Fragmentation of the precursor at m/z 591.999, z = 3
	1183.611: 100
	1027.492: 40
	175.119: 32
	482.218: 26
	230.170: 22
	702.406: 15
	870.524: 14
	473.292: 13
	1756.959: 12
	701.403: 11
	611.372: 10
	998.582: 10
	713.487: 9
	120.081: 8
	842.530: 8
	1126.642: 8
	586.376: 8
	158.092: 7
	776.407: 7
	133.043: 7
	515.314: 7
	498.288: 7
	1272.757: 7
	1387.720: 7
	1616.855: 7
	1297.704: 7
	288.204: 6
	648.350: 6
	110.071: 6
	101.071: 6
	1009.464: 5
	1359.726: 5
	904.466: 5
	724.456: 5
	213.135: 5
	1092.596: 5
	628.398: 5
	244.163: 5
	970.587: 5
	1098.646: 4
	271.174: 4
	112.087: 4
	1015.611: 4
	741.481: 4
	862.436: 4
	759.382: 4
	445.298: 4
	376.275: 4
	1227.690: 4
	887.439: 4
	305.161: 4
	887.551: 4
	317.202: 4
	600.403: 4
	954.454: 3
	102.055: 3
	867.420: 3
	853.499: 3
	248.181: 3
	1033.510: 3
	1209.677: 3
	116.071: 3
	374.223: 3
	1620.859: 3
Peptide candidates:
- (tmt)-RELLEQQTC(cam)VLR, 0.99
Formula: C72[13C]4H133N22[15N]O23S
Monoisotopic mass: 1772.9770 Da
Matched intensity: 43%
Cleavages seen: 10 of 11
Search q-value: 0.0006
Protein: Envoplakin (EVPL, Q92817)
Residues: 680-691
Peaks accounted for:
175.119,y1
230.170,tag ion
870.524,b5
611.372,b3-NH3
998.582,b6
713.487,a4
842.530,a5
1126.642,b7
158.092,y1-NH3
776.407,y6
133.043,immonium C(cam)
515.314,b2
498.288,b2-NH3
1387.720,b9
288.204,y2
648.350,y5
101.071,immonium Q
1359.726,a9
904.466,y7
724.456,b4-NH3
628.398,b3
970.587,a6
1098.646,a7
271.174,y2-NH3
112.087,immonium R-NH3
741.481,b4
759.382,y6-NH3
1227.690,b8
887.439,y7-NH3
600.403,a3
102.055,immonium E
853.499,b5-NH3
1033.510,y8
1209.677,b8-H2O

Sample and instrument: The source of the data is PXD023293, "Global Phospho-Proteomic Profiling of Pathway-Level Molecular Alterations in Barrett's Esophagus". The sample analysed here came from Homo sapiens. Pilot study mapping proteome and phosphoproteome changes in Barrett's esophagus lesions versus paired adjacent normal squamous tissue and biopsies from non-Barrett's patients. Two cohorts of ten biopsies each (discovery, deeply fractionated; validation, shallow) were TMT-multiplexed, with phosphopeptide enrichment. Sample details: material: esophageal biopsy; multiplexed: Barrett's esophagus, paired adjacent normal and non-Barrett's control biopsies. Enzymatic digestion was performed using trypsin. What were the spectra measured on? Q Exactive HF-X. Charge deconvolution was applied to those fragments whose charge was readable.